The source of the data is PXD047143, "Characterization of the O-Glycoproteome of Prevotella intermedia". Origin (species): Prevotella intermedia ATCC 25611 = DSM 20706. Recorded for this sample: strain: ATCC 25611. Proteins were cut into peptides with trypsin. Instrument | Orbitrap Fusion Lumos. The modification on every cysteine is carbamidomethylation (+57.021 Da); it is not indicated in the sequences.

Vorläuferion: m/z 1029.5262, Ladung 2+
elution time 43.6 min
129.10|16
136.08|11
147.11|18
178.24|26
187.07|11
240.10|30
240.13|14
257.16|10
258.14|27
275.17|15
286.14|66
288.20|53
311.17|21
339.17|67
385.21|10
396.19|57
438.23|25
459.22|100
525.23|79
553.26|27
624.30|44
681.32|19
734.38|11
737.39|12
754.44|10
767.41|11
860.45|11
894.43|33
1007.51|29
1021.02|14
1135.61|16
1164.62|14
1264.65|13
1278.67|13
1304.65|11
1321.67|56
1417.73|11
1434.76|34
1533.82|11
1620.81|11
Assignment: (-17.03)-QQVGEVLGEKINVQDYQK, 99%
Modifications: cyclisation to pyroglutamate on the N-terminus
Chemical formula: C90H144N24O31
Calculated mass: 2057.0429 Da
Precursor mass error: -2.5 ppm
Bond coverage: 16 of 17
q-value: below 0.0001
Ions assigned: 129.10 (y1-H2O), 136.08 (imm Y), 147.11 (y1), 187.07 (internal-GE), 240.10 (b2), 257.16 (y2-H2O), 258.14 (y2-NH3), 275.17 (y2), 286.14 (internal-VGE), 311.17 (a3), 339.17 (b3), 385.21 (internal-VGEV), 396.19 (b4), 438.23 (y3), 525.23 (b5), 553.26 (y4), 624.30 (b6), 681.32 (y5), 737.39 (b7), 767.41 (y13 2+), 860.45 (y15 2+), 894.43 (y7), 1007.51 (y8), 1021.02 (precursor-NH3 2+), 1135.61 (y9), 1164.62 (b11), 1264.65 (y10), 1278.67 (b12), 1304.65 (y11-NH3), 1321.67 (y11), 1417.73 (y12-NH3), 1434.76 (y12), 1533.82 (y13), 1620.81 (b15)